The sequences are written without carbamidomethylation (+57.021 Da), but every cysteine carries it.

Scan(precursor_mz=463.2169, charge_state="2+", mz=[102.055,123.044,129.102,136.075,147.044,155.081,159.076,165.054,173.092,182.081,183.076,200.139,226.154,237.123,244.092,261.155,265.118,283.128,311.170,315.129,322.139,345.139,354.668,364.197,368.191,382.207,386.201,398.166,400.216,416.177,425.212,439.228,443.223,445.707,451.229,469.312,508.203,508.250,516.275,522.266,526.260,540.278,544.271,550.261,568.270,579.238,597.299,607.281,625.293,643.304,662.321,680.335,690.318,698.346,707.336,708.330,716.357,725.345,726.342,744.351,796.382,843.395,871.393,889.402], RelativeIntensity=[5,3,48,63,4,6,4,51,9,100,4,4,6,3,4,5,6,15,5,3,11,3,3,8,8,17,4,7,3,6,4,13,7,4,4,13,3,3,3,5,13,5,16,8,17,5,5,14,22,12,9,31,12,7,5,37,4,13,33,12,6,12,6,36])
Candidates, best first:
- EAKAGEGTY, 99%
Calculated monoisotopic mass: 924.4189 Da
Bond coverage: 5 of 8
Protein match: Pescadillo homolog (PES1, O00541)
Stretches of unproven order: K3-A4, G5-G7
Peak assignments: a1 at 102.055, Imm-Y at 136.075, internal-GT at 159.076, a2 at 173.092, y1 at 182.081, b2-18 at 183.076, internal-AK at 200.139, internal-GEG at 244.092, y2-18 at 265.118, y2 at 283.128, b3-18 at 311.170, internal-AGEG at 315.129, y3-18 at 322.139, internal-GEGT at 345.139, b4-18 at 382.207, internal-KAGE at 386.201, b4 at 400.216, b5-18 at 439.228, y5-18 at 508.203, b6-18 at 568.270, y6-18 at 579.238, b7-18 at 625.293, b7 at 643.304, y7-18 at 707.336, a8 at 716.357, y7 at 725.345, b8-18 at 726.342, b8 at 744.351, y8 at 796.382

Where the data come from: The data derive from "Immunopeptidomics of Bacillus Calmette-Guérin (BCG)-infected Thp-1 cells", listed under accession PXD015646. Sample conditions: organism: Homo sapiens infected with Mycobacterium bovis BCG; strain: THP-1; material: macrophage-like cells (PMA-differentiated); treatment: infection with BCG-GFP; extract: HLA class I-bound peptides (W6/32 immunoprecipitation); fraction: pooled even HPLC fractions. Protease digestion: not performed. Analysis was carried out on Orbitrap Fusion Lumos.